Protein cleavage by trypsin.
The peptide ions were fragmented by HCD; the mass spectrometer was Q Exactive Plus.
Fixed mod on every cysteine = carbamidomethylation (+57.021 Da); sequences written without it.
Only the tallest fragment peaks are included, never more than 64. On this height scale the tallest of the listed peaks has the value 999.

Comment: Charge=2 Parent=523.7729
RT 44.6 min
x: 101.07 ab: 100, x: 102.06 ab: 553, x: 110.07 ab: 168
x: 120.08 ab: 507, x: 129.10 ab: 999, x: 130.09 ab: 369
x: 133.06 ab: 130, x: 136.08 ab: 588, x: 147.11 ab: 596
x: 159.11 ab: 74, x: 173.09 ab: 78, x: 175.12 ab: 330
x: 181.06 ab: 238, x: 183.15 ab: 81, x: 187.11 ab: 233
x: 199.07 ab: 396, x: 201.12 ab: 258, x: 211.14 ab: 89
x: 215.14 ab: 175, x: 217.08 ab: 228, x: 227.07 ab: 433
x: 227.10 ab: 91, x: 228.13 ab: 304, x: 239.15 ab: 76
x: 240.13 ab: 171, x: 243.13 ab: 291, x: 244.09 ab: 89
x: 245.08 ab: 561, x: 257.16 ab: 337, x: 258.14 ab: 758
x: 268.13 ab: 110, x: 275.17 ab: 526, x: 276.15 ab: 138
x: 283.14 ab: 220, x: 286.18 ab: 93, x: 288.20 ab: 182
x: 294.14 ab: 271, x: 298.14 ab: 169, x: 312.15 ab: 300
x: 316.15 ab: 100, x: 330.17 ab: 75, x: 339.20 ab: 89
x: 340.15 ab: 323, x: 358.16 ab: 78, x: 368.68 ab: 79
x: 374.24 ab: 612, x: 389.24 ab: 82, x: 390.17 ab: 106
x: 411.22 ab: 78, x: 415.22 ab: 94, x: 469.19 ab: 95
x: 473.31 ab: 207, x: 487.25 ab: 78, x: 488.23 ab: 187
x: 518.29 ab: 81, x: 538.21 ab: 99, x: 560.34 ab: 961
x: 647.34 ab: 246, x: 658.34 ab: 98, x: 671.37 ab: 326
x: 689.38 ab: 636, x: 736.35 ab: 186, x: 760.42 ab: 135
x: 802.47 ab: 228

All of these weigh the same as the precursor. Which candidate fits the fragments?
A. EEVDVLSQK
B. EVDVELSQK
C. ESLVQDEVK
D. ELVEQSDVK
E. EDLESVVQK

It's E: EDLESVVQK.

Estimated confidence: very high
Annotation: 101.07 (immonium Q), 102.06 (a1), 129.10 (y1-H2O), 130.09 (y1-NH3), 147.11 (y1), 159.11 (int(SV-CO)), 187.11 (int(SV)), 215.14 (int(LE-CO)), 217.08 (a2), 227.07 (b2-H2O), 228.13 (int(VQ)), 243.13 (int(LE)), 245.08 (b2), 257.16 (y2-H2O), 258.14 (y2-NH3), 275.17 (y2), 286.18 (int(SVV)), 298.14 (int(ESV-H2O)), 316.15 (int(ESV)), 330.17 (a3), 340.15 (b3-H2O), 358.16 (b3), 374.24 (y3), 415.22 (int(ESVV)), 469.19 (b4-H2O), 473.31 (y4), 560.34 (y5), 671.37 (y6-H2O), 689.38 (y6), 802.47 (y7)